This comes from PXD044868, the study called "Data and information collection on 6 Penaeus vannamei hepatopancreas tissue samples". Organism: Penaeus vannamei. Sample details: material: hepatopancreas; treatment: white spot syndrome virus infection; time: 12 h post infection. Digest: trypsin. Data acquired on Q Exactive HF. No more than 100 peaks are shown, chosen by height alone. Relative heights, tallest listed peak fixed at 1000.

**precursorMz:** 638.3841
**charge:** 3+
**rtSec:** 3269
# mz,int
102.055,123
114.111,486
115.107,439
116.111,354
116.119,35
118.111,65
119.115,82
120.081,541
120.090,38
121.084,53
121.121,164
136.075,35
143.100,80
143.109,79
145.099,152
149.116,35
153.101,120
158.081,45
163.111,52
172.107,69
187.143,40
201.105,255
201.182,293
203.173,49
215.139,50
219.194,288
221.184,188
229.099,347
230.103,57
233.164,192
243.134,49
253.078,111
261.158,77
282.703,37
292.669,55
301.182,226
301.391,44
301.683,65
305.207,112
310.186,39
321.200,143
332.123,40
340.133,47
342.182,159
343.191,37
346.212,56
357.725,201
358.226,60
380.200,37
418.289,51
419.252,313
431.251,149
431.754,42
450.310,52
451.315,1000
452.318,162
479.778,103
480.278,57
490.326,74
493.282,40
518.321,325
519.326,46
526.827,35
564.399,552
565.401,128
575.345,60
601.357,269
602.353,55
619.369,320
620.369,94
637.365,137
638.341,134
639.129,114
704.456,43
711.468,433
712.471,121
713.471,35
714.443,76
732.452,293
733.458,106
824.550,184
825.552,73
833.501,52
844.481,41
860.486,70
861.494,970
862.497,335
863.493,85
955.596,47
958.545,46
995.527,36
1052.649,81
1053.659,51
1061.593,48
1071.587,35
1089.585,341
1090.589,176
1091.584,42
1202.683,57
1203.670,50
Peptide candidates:
* (+304.21)-NVTLEPMLFLK(+304.21): near certain
Modified residues: an iTRAQ 8-plex tag on the N-terminus and an iTRAQ 8-plex tag on K11 | Calculated monoisotopic mass: 1912.1317 Da | Precursor mass error: -0.6 ppm | Organism: Penaeus vannamei | Measured neutral mass: 1912.130 Da | Stretches of unproven order: none
Labelled peaks:
451.315: y1
861.494: b5
564.399: y2
114.111: reporter ion
115.107: reporter ion
711.468: y3
116.111: reporter ion
229.099: int PM
1089.585: b7
862.497: b5 isotope
518.321: b2
619.369: b3
419.252: b1
732.452: b4
601.357: b3-18
201.105: int PM-28
233.164: int LF-28
824.550: y4
1090.589: b7 isotope
121.121: reporter ion
452.318: y1 isotope
342.182: int PML
565.401: y2 isotope
102.055: immonium E
712.471: y3 isotope
733.458: b4 isotope
620.369: b3 isotope
863.493: b5 2nd isotope
119.115: reporter ion
1052.649: y6
261.158: int LF
714.443: b4-18
490.326: a2
825.552: y4 isotope
118.111: reporter ion
230.103: int PM isotope
833.501: a5
1053.659: y6 isotope
215.139: int TL
243.134: int LE
1061.593: a7
955.596: y5
519.326: b2 isotope
958.545: b6
704.456: a4
1091.584: b7 2nd isotope
187.143: int TL-28
282.703: y2^2+
713.471: y3 2nd isotope
116.119: reporter ion
526.827: y6^2+